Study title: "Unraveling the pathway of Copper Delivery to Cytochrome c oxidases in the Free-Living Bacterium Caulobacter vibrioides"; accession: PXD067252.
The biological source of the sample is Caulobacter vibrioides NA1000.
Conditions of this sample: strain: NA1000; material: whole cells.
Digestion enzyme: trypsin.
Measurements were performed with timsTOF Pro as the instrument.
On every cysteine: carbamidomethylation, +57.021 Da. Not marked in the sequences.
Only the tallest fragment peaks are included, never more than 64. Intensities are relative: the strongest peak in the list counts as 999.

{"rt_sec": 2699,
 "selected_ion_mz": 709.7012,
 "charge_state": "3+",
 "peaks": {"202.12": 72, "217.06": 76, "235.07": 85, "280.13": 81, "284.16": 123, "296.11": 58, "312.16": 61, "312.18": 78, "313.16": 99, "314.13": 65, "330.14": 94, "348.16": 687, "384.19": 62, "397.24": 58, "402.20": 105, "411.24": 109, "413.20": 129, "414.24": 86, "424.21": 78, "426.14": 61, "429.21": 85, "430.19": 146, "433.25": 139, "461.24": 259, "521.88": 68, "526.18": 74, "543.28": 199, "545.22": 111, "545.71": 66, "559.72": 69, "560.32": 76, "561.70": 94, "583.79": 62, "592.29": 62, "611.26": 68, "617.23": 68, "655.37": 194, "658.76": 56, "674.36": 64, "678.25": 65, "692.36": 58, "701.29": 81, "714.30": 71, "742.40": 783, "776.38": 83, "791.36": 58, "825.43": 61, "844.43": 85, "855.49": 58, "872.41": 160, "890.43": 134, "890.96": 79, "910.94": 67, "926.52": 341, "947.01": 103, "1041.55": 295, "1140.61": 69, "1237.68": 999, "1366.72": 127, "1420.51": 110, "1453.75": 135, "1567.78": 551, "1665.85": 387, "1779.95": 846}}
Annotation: y2 = 312.18; y3 = 411.24; y5 = 655.37; y6 = 742.40; y7 = 855.49; y8 = 926.52; y9 = 1041.55; y10 = 1140.61; y11 = 1237.68; y12 = 1366.72; y13 = 1453.75; y14 = 1567.78; y16 = 1779.95; y17^2+ = 947.01; b2 = 235.07; b3 = 348.16; b4 = 461.24; b5 = 560.32; b6 = 674.36; b8 = 890.43; y15-17^2+ = 825.43; b2-18 = 217.06; b4-64 = 397.24; b8-18 = 872.41; a4 = 433.25; int. PVD = 312.16; int. SEP = 314.13; int. VNSE = 430.19
Possible sequences:
- M(+15.99)SILVNSEPVDALSMLVHR: 99%
Modified residues: oxidation on M1 | Bond coverage: 15 of 18 | Organism: Caulobacter vibrioides